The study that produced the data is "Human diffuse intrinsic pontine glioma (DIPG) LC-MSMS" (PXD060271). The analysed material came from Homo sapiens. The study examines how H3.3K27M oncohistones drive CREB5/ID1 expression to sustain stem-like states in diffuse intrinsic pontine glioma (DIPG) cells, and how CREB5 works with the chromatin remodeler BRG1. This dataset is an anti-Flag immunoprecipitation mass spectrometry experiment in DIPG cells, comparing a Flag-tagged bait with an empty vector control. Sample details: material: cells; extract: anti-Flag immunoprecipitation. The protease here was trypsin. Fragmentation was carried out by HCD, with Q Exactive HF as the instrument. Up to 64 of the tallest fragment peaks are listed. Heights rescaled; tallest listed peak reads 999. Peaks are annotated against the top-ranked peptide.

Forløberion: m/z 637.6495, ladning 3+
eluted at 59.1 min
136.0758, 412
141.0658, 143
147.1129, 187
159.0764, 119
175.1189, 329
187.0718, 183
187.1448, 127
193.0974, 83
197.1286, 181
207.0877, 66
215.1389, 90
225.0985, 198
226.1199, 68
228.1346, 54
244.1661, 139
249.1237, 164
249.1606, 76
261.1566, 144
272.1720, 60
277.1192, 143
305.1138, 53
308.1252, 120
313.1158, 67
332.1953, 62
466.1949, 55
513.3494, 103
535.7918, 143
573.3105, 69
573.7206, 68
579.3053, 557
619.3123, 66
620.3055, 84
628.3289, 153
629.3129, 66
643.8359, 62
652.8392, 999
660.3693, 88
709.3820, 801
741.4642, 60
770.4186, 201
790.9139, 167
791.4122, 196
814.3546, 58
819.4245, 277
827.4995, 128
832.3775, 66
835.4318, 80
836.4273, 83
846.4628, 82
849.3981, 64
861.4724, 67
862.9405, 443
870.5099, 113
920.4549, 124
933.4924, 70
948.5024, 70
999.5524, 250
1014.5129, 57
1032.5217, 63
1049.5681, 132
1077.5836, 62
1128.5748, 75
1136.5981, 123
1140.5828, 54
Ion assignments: y(12)^2 (652.8392), y(13)^2 (709.3820), y(11)^2 (579.3053), y(16)^2 (862.9405), imm. Y (136.0758), y(1) (175.1189), y(15)^2 (819.4245), y(7) (770.4186), y(14)^2+i (791.4122), b(2) (187.0718), y(14)^2 (790.9139), y(10)^2 (535.7918), y(17)^2 (920.4549), int. SGY (308.1252), a(2) (159.0764), b(4)-H2O (313.1158), y(12)-H2O^2 (643.8359), int. QV (228.1346), y(11)-NH3 (1140.5828)
Best hit: ADSGYLFSGSRPPSQVSR (0.99)
Calculated mass: 1909.9282 Da | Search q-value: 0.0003 | Species: Homo sapiens | Observed mass: 1909.927 Da | Residues the ladder does not order: G9-R11, P12-S17